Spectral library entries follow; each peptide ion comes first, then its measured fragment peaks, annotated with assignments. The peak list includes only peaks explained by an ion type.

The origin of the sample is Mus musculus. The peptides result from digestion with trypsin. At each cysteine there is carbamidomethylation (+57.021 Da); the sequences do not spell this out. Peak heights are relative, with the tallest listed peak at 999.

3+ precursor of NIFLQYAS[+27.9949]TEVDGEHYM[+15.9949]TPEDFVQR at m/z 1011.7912
101.071 129 imm(Q)
110.072 82 imm(H)
120.081 480 imm(F)
136.076 155 imm(Y)
175.119 166 y1+
200.139 999 a2+
228.134 856 b2+
233.165 166 int IF-CO
242.150 81 int LQ
261.160 140 int IF
303.177 66 y2+
375.202 693 b3+
389.220 139 int FLQ
402.245 61 y3+
488.286 100 b4+
549.314 346 y4+
664.344 70 y5+
719.823 90 y11++
812.860 140 y13++
870.362 63 y14++
890.441 381 y7+
919.906 76 y15++
984.421 63 y16++
991.487 165 y8+
1034.953 58 y17++
1060.464 84 y18-CH4SO++
1074.519 146 y9-CH4SO+
1083.451 83 y18-H2O++
1092.470 123 y18++
1095.983 158 y19-CH4SO++
1127.979 232 y19++
1138.524 99 y9+
1200.515 71 y20-H2O++
1209.517 291 y20++
1237.583 92 y10-CH4SO+
1265.031 163 y21-NH3++
1273.535 87 y21++
1298.084 59 y22-CH4SO++
1298.583 117 y22-CH4SO++ isotope
1301.602 153 y10+
1330.075 136 y22++
1403.643 81 y23++
1438.649 103 y11+
1560.716 77 y13-CH4SO+
1624.697 103 y13+
1739.746 61 y14+
P(correct): 85%